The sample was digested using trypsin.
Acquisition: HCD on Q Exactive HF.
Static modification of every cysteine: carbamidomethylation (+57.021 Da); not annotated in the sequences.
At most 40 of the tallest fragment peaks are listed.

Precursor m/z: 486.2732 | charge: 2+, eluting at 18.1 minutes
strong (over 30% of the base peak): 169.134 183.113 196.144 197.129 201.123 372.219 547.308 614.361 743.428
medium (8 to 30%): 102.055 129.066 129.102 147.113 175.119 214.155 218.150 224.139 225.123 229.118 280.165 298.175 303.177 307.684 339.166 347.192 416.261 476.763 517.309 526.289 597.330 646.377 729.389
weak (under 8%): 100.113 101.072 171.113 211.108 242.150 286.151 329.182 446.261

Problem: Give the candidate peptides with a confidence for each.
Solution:
  EVPVTVEAK, probability 99%

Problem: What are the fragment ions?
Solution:
a1	102.06
y1-H2O	129.10
y1	147.11
internal-VP-CO	169.13
internal-VP	197.13
a2	201.12
b2-H2O	211.11
y2	218.15
b2	229.12
a3	298.18
y3-H2O	329.18
y3	347.19
y7++	372.22
y4	446.26
b5	526.29
y5	547.31
y6	646.38
y7	743.43

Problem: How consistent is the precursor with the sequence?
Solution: m/z (calc) = 486.2740; error = -1.7 ppm.

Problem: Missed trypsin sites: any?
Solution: Missed cleavages: none.

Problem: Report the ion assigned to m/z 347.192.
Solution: That's y3 at m/z 347.192, in other words the last 3 residues (EAK), charge 1+.